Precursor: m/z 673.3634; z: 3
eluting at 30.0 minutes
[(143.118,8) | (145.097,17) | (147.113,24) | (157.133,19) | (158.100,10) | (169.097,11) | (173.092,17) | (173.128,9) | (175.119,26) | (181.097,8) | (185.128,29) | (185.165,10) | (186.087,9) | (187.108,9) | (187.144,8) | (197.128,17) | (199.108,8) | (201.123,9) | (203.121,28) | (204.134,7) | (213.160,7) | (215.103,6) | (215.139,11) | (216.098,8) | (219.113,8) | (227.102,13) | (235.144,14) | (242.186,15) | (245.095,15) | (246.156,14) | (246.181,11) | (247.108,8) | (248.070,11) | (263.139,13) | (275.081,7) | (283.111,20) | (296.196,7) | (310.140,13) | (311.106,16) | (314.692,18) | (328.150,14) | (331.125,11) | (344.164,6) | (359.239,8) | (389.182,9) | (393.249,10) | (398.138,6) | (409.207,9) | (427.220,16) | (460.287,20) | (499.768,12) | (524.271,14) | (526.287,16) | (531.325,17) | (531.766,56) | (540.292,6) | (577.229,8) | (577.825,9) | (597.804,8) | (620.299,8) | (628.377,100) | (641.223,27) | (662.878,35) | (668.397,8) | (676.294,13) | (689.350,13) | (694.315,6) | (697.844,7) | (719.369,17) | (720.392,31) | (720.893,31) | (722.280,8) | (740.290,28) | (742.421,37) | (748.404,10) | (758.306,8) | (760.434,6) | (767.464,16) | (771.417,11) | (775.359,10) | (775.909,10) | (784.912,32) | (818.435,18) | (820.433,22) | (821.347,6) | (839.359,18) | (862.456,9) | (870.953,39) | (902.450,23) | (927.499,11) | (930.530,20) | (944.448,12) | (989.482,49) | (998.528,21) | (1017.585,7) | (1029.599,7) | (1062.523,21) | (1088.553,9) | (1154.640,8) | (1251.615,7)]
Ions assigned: 175.119: y1, 246.156: y2, 359.239: y3, 460.287: y4, 531.325: y5, 628.377: y6, 314.692: y6(2+), 742.421: y7, 902.450: y8, 989.482: y9, 1088.553: y10, 1251.615: y11, 775.909: y14(2+), 242.186: b2, 668.397: b6, 767.464: b7, 930.530: b8, 1029.599: b9, 310.140: internal PET-H2O, 328.150: internal PET, 427.220: internal PETV, 526.287: internal PETVV, 689.350: internal PETVVY
Rank 1: LKPETVVYVSC(+57.02)NPATLAR [99%]
Mods: carbamidomethylation on C11
Mass error: +0.9 ppm
Share of listed intensity explained: 31%
Bond coverage: 14 of 17
Protein: 23S rRNA (uracil(1939)-C(5))-methyltransferase RlmD (rlmD, B6EKM3)
Position in protein: 386-403
Taxon: Aliivibrio salmonicida
Neutral mass: 2017.068 Da
Order not fixed by the main ion series: L1-K2, P3-E4, T5-V6

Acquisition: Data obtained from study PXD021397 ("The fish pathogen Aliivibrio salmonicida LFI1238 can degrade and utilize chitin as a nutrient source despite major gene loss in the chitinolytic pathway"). The sample is from Aliivibrio salmonicida LFI1238. Conditions of this sample: strain: LFI1238; medium: minimal medium with 1% beta-chitin as sole carbon source; time: mid-exponential phase. Enzyme: trypsin. Mass spectrometer Q Exactive, fragmentation HCD.